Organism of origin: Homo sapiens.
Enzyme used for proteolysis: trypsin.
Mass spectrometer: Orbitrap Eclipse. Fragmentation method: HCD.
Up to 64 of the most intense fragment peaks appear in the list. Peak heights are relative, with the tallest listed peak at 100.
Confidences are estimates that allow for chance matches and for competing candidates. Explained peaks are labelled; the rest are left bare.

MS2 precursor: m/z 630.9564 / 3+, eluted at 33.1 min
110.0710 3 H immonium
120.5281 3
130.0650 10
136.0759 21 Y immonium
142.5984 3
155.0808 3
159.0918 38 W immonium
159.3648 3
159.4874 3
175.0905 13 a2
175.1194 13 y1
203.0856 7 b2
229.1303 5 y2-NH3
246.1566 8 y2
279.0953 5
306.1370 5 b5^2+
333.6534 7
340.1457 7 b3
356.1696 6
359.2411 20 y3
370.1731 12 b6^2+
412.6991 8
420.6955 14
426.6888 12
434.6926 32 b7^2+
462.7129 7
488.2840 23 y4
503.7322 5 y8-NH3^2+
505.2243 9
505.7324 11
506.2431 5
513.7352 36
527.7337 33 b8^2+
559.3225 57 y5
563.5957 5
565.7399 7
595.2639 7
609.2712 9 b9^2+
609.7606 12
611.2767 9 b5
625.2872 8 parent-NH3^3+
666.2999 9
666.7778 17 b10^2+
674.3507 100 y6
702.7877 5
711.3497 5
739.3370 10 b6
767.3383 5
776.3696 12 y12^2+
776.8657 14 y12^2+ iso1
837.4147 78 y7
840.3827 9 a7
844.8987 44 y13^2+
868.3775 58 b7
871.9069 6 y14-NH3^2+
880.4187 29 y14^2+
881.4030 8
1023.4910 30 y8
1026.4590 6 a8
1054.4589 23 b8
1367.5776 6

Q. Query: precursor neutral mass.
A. It comes to 1889.847 Da, via (m/z − 1.00728) × 3.

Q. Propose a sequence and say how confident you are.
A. MAHRDQEWYDAEIAR, 0.99

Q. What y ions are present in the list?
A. y1, y2, y3, y4, y5, y6, y7, y8, y12, y13 and y14.

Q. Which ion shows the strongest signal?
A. m/z 674.3507 is due to y6, that is, the last 6 residues (DAEIAR), charge 1+.

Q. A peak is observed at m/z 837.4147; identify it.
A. m/z 837.4147 is due to y7, that is, the last 7 residues (YDAEIAR), charge 1+.